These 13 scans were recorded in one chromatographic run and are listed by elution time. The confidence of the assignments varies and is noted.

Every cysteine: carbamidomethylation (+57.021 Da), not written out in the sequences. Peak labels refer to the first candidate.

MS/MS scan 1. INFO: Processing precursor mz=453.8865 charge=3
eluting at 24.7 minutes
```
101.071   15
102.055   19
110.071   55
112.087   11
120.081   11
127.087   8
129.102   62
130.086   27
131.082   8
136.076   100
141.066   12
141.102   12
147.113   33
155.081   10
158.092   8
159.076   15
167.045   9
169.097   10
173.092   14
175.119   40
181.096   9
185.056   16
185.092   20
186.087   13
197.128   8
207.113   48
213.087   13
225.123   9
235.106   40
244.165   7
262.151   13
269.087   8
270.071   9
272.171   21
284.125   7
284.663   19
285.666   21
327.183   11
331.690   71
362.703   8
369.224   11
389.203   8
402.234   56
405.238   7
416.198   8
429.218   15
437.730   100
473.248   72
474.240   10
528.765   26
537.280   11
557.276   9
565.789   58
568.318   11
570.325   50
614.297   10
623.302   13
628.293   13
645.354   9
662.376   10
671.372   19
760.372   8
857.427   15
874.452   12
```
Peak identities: y1 +R = 175.119 | y2 +P = 272.171 | y5 +AYR = 662.376 | y5²⁺ = 331.690 | y6²⁺ +D = 389.203 | y7 +P = 874.452 | y7²⁺ = 437.730 | y8²⁺ +A = 473.248 | y9²⁺ +Q = 537.280 | y10²⁺ +G = 565.789 | y11²⁺ +N[+0.9840] = 623.302 | y1-NH3 = 158.092 | y6-NH3 = 760.372 | y7-NH3 = 857.427 | y7-NH3²⁺ = 429.218 | y9-NH3²⁺ = 528.765 | y10-NH3²⁺ = 557.276 | y11-H2O²⁺ = 614.297 | b3-H2O = 269.087 | b3-NH3 = 270.071 | int(AP-CO) = 141.102 | int(AP) = 169.097 | int(PD-CO) = 185.092 | int(GQ) = 186.087 | int(AY-CO) = 207.113 | int(PD) = 213.087 | int(AY) = 235.106 | int(APD) = 284.125 | immonium Q = 101.071 | immonium R-NH3 = 112.087 | immonium Y = 136.076
Peptide call: NN[+0.9840]GQAPDAYRPR (fairly confident, 90%)

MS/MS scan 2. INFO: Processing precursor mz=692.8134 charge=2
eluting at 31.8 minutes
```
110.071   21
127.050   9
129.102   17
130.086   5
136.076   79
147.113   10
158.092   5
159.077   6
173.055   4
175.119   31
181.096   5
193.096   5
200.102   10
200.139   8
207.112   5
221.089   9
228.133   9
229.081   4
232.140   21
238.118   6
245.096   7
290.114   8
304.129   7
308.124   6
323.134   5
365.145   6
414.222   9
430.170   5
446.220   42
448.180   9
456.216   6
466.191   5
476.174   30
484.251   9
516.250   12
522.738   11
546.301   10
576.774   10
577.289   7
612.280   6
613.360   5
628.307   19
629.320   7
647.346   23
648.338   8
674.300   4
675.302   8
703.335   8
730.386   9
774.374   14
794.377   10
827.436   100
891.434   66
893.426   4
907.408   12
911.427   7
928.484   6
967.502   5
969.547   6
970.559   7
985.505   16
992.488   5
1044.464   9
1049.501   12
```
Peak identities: y1 +R = 175.119 | y5 = 546.301 | y6 +T = 647.346 | y7 +M[+15.9949] = 794.377 | y8 +P = 891.434 | y8²⁺ = 446.220 | y9 +T = 992.488 | y10 +G = 1049.501 | b2 +N[+0.9840]G = 173.055 | y1-NH3 = 158.092 | y7-CH4SO = 730.386 | y8-CH4SO = 827.436 | y8-CH4SO²⁺ = 414.222 | y9-CH4SO = 928.484 | y10-CH4SO = 985.505 | y10-H2O²⁺ = 516.250 | b5-H2O = 476.174 | a3 = 308.124 | immonium Y = 136.076
Peptide call: N[+0.9840]GYGTPM[+15.9949]TSNAVR (confident, 98%)

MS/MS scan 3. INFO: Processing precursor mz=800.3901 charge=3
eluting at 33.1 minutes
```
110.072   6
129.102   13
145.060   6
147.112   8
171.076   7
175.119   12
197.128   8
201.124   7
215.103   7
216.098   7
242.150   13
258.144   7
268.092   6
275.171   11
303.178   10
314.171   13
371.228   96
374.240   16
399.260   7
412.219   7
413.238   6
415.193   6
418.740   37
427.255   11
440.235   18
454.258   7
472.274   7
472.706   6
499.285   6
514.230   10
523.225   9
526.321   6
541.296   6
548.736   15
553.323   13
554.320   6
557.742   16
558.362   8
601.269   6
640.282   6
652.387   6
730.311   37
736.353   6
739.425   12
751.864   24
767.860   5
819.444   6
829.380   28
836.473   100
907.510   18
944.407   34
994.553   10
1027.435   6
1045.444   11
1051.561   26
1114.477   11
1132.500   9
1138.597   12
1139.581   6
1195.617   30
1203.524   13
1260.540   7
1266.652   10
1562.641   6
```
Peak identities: y1 +R = 175.119 | y2 +Q = 303.178 | y3 +H = 440.235 | y4 +L = 553.323 | y5 +V = 652.387 | y6 +S = 739.425 | y7 +P = 836.473 | y7²⁺ = 418.740 | y8 +A = 907.510 | y8²⁺ = 454.258 | y9 +S = 994.553 | y10 +G = 1051.561 | y11 +S = 1138.597 | y12 +G = 1195.617 | y13 +A = 1266.652 | b4 = 514.230 | b5 +S = 601.269 | b6 +E = 730.311 | b7 +V = 829.380 | b7²⁺ = 415.193 | b8 +D = 944.407 | b8²⁺ = 472.706 | b9 +T = 1045.444 | b9²⁺ = 523.225 | b11 +SA = 1203.524 | b12 +G = 1260.540 | y7-NH3 = 819.444 | b9-H2O = 1027.435 | b10-H2O = 1114.477 | b10-H2O²⁺ = 557.742 | int(GS) = 145.060 | int(VD) = 215.103 | int(SAG) = 216.098 | immonium H = 110.072
Peptide call: RNENSEVDTSAGSGSAPSVLHQR selected as M+1 (fairly confident, 90%)

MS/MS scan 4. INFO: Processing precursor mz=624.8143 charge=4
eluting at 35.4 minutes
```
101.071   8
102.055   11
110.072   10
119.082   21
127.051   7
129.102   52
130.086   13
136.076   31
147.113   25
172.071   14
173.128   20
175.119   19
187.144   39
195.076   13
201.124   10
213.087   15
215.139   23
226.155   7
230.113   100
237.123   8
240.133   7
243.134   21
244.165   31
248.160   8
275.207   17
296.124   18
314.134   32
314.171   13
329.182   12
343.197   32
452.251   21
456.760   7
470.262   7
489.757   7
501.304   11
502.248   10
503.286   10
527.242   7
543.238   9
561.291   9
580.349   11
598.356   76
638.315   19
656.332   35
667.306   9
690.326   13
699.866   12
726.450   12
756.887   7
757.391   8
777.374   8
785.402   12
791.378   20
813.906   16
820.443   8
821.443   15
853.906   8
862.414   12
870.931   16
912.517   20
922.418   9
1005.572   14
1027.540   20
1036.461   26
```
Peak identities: y1 +K = 147.113 | y2 +K = 275.207 | y4 +PE = 501.304 | y5 +P = 598.356 | y6 +K = 726.450 | y8 +GE = 912.517 | y8²⁺ = 456.760 | y9 +D = 1027.540 | y13²⁺ = 699.866 | y14²⁺ +N = 756.887 | y15²⁺ +G = 785.402 | y16²⁺ +G = 813.906 | y17²⁺ +N = 870.931 | b2 +TQ = 230.113 | b3 +I = 343.197 | b6 +PDT = 656.332 | y1-H2O = 129.102 | y1-NH3 = 130.086 | y5-H2O = 580.349 | y17-NH3²⁺ = 862.414 | b2-NH3 = 213.087 | b6-H2O = 638.315 | int(NG) = 172.071 | int(TV-CO) = 173.128 | int(TV) = 201.124 | int(KP) = 226.155 | int(PDT-H2O) = 296.124 | int(PDT) = 314.134 | int(EKPP) = 452.251 | int(PDTVN) = 527.242 | immonium Q = 101.071 | immonium E = 102.055 | y14²⁺ isotope = 757.391
Peptide call: TQIPDTVNGGNSGNLDGEKPPEKK selected as M+1 (fairly confident, 95%)

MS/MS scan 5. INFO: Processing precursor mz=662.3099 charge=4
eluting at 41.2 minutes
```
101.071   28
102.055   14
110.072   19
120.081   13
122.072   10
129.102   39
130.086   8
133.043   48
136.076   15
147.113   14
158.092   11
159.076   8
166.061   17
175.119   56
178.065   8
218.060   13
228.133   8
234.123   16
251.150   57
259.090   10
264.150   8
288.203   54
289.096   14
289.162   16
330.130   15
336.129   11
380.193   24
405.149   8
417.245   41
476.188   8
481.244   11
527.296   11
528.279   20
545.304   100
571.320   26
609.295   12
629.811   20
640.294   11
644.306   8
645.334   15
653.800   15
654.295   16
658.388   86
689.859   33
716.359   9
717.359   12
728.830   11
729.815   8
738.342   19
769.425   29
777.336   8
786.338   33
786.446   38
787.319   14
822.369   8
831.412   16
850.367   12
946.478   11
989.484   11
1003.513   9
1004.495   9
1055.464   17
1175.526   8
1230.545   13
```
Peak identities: y1 +R = 175.119 | y2 +L = 288.203 | y3 +E = 417.245 | y4 +Q = 545.304 | y5 +L = 658.388 | y6 +Q = 786.446 | y7 +C = 946.478 | b2 +IH = 251.150 | b3 +E = 380.193 | b4 +T = 481.244 | b5 +Q = 609.295 | b6 +E = 738.342 | b9 +TTD = 1055.464 | b13²⁺ = 728.830 | b14²⁺ +D = 786.338 | b16²⁺ +AG = 850.367 | y1-NH3 = 158.092 | y4-H2O = 527.296 | y4-NH3 = 528.279 | y4-H2O²⁺ = 264.150 | y6-NH3 = 769.425 | b7-NH3 = 822.369 | b14-H2O²⁺ = 777.336 | int(SA) = 159.076 | int(GC) = 218.060 | int(CQ) = 289.096 | immonium Q = 101.071 | immonium E = 102.055 | immonium H = 110.072 | immonium C(cam) = 133.043
Peptide call: IHETQETTDKSADDAGCQLQELR selected as M+1 (confident, 99%)

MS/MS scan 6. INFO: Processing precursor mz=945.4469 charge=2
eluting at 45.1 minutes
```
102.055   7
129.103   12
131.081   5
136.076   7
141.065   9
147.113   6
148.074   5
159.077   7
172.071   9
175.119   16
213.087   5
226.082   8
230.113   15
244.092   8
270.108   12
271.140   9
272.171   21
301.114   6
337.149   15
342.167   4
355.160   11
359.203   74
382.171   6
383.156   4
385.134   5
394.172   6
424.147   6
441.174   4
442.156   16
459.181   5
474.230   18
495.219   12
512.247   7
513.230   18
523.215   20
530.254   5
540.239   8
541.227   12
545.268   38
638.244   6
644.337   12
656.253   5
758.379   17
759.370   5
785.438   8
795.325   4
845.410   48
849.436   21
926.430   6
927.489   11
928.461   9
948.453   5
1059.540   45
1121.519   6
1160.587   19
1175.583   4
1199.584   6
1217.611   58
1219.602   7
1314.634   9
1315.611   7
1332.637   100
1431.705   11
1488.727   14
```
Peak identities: y1 +R = 175.119 | y2 +P = 272.171 | y3 +S = 359.203 | y4 +D = 474.230 | y5 +A = 545.268 | y6 +V = 644.337 | y7 +N = 758.379 | y8 +S = 845.410 | y10 +LT = 1059.540 | y11 +T = 1160.587 | y12 +G = 1217.611 | y13 +N[+0.9840] = 1332.637 | y14 +V = 1431.705 | y15 +G = 1488.727 | b2 +GT = 159.077 | b5 +ENG = 459.181 | y13-H2O = 1314.634 | y13-NH3 = 1315.611 | b2-H2O = 141.065 | b3-H2O = 270.108 | b4-NH3 = 385.134 | b5-H2O = 441.174 | b5-NH3 = 442.156 | b6-H2O = 540.239 | b6-NH3 = 541.227 | b7-NH3 = 656.253 | a2 = 131.081 | int(NG) = 172.071 | int(EN-H2O) = 226.082 | int(EN) = 244.092 | int(NGV) = 271.140 | int(ENG) = 301.114 | immonium E = 102.055
Peptide call: GTENGVN[+0.9840]GTLTSNVADSPR (confident, 99%)

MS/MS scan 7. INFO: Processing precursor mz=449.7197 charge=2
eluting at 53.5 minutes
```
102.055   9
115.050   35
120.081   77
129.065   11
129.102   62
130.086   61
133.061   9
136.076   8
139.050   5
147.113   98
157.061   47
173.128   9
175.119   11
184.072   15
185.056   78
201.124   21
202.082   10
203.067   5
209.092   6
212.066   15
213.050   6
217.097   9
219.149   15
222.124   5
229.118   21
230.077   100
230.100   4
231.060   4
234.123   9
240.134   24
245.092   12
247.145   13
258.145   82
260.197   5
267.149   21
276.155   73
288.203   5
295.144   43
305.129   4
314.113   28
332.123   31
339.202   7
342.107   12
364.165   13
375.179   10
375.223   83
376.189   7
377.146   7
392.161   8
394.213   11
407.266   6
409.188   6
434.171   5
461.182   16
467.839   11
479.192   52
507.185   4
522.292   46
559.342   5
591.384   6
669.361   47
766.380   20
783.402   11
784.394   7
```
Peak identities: y1 +K = 147.113 | y2 +E = 276.155 | y3 +V = 375.223 | y4 +F = 522.292 | y5 +F = 669.361 | y6 +N = 783.402 | b2 +N[+0.9840]N = 230.077 | b3 +F = 377.146 | y1-H2O = 129.102 | y1-NH3 = 130.086 | y2-H2O = 258.145 | y6-NH3 = 766.380 | b2-H2O = 212.066 | b2-NH3 = 213.050 | b4-NH3 = 507.185 | a2 = 202.082 | int(VE-CO) = 201.124 | int(FV-CO) = 219.149 | int(VE) = 229.118 | int(FV) = 247.145 | int(FF-CO) = 267.149 | int(FF) = 295.144 | int(FVE) = 376.189 | int(FFV) = 394.213 | int(NFF) = 409.188 | immonium E = 102.055 | immonium F = 120.081
Peptide call: N[+0.9840]NFFVEK (tentative, 60%) or NN[+0.9840]FFVEK (doubtful, 35%)

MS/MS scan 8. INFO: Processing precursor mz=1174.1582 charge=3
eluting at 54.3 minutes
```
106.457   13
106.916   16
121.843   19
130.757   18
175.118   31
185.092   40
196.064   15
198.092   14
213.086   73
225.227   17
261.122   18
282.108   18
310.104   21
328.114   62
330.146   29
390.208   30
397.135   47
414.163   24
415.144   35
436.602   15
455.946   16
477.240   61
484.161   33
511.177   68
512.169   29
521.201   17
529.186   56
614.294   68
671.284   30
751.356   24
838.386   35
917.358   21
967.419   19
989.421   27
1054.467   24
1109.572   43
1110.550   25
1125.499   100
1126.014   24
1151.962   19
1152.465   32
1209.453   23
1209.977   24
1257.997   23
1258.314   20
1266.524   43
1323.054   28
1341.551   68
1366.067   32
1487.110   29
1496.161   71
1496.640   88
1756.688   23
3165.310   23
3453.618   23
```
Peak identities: y1 +R = 175.118 | y3 +TN = 390.208 | y4 +S = 477.240 | y5 +H = 614.294 | y6 +H = 751.356 | y7 +S = 838.386 | y8 +E = 967.419 | y9 +S = 1054.467 | y10 +A = 1125.499 | y12 +TD = 1341.551 | y12²⁺ = 671.284 | y21²⁺ = 1152.465 | y22²⁺ +D = 1209.977 | y23²⁺ +L = 1266.524 | y24²⁺ +L = 1323.054 | y27²⁺ +PYS = 1496.640 | b2 +DP = 213.086 | b3 +D = 328.114 | b4 +S = 415.144 | b5 +N = 529.186 | b9 = 989.421 | y23-NH3²⁺ = 1257.997 | b3-H2O = 310.104 | b4-H2O = 397.135 | b5-H2O = 511.177 | b5-NH3 = 512.169 | a2 = 185.092 | int(PY) = 261.122 | int(PDSN) = 414.163
Peptide call: DPDSNPYSLLDN[+0.9840]TESDQTADTDASESHHSTNR (leaning, 70%) or DPDSNPYSLLDNTESDQ[+0.9840]TADTDASESHHSTNR (doubtful, 10%)

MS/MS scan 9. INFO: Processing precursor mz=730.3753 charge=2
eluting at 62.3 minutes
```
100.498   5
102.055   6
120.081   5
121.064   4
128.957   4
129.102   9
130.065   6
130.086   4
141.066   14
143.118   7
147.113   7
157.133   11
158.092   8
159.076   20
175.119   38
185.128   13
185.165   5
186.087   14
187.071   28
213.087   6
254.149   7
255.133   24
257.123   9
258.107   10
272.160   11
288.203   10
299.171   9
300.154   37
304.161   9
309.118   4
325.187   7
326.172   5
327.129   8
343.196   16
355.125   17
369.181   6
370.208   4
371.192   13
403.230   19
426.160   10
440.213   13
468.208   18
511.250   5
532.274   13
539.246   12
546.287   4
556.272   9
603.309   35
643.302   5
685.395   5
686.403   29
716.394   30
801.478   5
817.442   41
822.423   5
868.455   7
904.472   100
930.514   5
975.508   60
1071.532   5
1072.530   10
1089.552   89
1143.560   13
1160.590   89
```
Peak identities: y1 +R = 175.119 | y2 +E = 304.161 | y3 +V = 403.230 | y4 +E = 532.274 | y5 +A = 603.309 | y6 +L = 716.394 | y7 +T = 817.442 | y8 +S = 904.472 | y9 +A = 975.508 | y10 +N = 1089.552 | y11 +A = 1160.590 | b2 +N[+0.9840]A = 187.071 | b3 +I = 300.154 | b4 +A = 371.192 | b6 +NA = 556.272 | b7 +S = 643.302 | y1-NH3 = 158.092 | y10-H2O = 1071.532 | y10-NH3 = 1072.530 | y11-NH3 = 1143.560 | b5-NH3 = 468.208 | b6-NH3 = 539.246 | a2 = 159.076 | a3 = 272.160 | a4 = 343.196 | int(AI-CO) = 157.133 | int(AI) = 185.128 | int(AN) = 186.087 | int(ANA) = 257.123 | int(IAN) = 299.171 | int(AIAN) = 370.208 | immonium E = 102.055
Peptide call: N[+0.9840]AIANASTLAEVER (fairly confident, 95%)

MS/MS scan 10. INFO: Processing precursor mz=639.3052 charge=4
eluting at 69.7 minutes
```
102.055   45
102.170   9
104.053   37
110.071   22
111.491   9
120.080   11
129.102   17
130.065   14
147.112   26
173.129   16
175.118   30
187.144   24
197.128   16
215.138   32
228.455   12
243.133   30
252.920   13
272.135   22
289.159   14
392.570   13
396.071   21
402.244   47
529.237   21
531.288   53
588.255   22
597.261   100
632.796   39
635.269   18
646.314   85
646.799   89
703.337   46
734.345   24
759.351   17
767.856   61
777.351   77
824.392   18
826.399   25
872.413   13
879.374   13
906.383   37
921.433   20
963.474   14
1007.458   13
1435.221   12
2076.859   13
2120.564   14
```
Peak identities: y1 +R = 175.118 | y2 +N = 289.159 | y3 +L = 402.244 | y4 +E = 531.288 | y5 +D = 646.314 | y6 +M = 777.351 | y7 +E = 906.383 | b4 = 529.237 | b7 +PTV = 826.399 | b8 +H = 963.474 | b10²⁺ +DD = 597.261 | b11²⁺ +V = 646.799 | b12²⁺ +L = 703.337 | b13²⁺ +E = 767.856 | b14²⁺ +L = 824.392 | y2-NH3 = 272.135 | y6-H2O = 759.351 | b10-H2O²⁺ = 588.255 | a1 = 102.055 | int(LE-CO) = 215.138 | int(LE) = 243.133 | immonium M = 104.053 | immonium H = 110.071
Peptide call: EQRDPTVHDDVLELEMDELNR selected as M+1 (confident, 99%)

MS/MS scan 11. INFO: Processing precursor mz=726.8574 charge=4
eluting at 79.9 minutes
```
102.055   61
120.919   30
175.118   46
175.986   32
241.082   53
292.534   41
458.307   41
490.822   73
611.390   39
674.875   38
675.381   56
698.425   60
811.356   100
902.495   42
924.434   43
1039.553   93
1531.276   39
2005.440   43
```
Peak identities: y1 +R = 175.118 | y4 +VIA = 458.307 | y8 = 902.495 | y9 +H = 1039.553 | y12²⁺ +PLV = 674.875 | b7 = 811.356 | b8 +I = 924.434 | immonium E = 102.055 | y12²⁺ isotope = 675.381
Peptide call: HELNTSEIEEEEDPLVHLSEDVIAR selected as M+1 (fairly confident, 90%)

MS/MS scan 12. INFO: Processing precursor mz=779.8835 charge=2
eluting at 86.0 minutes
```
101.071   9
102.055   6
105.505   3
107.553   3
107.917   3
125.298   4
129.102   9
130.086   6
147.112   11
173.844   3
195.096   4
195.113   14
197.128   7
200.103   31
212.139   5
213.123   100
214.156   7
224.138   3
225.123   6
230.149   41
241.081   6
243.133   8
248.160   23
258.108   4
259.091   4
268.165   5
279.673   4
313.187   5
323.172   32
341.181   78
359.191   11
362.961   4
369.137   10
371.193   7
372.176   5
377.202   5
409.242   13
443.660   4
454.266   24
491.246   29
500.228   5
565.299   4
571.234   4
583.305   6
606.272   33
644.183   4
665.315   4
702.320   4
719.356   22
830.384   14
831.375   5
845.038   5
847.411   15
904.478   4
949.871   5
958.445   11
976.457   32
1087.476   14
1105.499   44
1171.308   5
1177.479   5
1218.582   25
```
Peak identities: y1 +K = 147.112 | y2 +T = 248.160 | y3 +E = 377.202 | y4 +N = 491.246 | y5 +D = 606.272 | y6 +L = 719.356 | y7 +Q = 847.411 | y8 +E = 976.457 | y9 +E = 1105.499 | y10 +L = 1218.582 | b2 +[+27.9949]-IA = 213.123 | b3 +Q = 341.181 | b4 +L = 454.266 | b5 +E = 583.305 | y1-H2O = 129.102 | y1-NH3 = 130.086 | y2-H2O = 230.149 | y3-H2O = 359.191 | y7-NH3 = 830.384 | y8-H2O = 958.445 | y11-NH3²⁺ = 665.315 | b2-H2O = 195.113 | b3-H2O = 323.172 | b5-H2O = 565.299 | a3 = 313.187 | int(AQ) = 200.103 | int(LE-H2O) = 225.123 | int(EE-H2O) = 241.081 | int(LE) = 243.133 | int(EQ) = 258.108 | int(EE) = 259.091 | int(QLE) = 371.193 | int(LEE) = 372.176 | immonium Q = 101.071 | immonium E = 102.055
Peptide call: [+27.9949]-IAQLEEQLDNETK (fairly confident, 85%)

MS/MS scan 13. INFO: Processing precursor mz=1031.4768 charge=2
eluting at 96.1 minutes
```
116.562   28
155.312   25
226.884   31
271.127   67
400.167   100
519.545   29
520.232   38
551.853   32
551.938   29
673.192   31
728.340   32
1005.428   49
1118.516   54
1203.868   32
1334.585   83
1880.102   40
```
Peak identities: y4 = 520.232 | y8 = 1005.428 | y9 +L = 1118.516 | y11 +SE = 1334.585 | b2 +[+27.9949]-EL = 271.127 | b3 +E = 400.167 | b6 +SQI = 728.340
Peptide call: [+27.9949]-ELESQISELQEDLESER (tentative, 40%)

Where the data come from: This one is from Homo sapiens. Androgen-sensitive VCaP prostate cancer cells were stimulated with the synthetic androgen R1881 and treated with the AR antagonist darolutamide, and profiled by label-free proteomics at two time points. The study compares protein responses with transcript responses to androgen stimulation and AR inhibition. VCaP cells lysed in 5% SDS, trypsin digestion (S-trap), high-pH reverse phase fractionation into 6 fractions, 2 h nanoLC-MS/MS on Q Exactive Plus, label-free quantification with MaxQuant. Recorded for this sample: strain: VCaP; material: prostate cancer cell line. Digestion of the proteins employed trypsin. Spectra were acquired by HCD fragmentation; the instrument was Q Exactive Plus.